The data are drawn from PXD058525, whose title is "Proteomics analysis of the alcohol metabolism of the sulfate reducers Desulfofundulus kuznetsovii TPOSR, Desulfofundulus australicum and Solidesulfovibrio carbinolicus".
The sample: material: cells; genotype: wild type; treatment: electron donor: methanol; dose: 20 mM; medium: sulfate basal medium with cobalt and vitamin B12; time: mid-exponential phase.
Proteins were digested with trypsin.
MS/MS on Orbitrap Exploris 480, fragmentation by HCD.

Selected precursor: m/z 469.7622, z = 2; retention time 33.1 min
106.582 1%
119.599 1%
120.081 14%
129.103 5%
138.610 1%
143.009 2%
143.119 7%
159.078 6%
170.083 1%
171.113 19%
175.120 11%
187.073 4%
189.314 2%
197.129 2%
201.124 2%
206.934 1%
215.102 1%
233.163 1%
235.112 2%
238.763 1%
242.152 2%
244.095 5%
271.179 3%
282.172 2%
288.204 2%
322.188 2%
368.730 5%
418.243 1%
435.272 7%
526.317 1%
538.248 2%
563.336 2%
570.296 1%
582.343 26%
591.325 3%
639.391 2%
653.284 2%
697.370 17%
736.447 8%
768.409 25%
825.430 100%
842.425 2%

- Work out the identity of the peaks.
  y1: 175.120
y2: 288.204
y3: 435.272
y4: 582.343
y5: 697.370
y6: 768.409
y7: 825.430
b2: 171.113
b3: 242.152
y2-17: 271.179
y3-17: 418.243
a2: 143.119
internal-AD-28: 159.078
internal-AD: 187.073
internal-GAD: 244.095
immonium F: 120.081

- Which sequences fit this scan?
  IGADFFIR 99%

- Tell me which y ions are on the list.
  y1, y2, y3, y4, y5, y6 and y7.

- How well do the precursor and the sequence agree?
  Computed m/z 469.7584, giving +8.2 ppm error.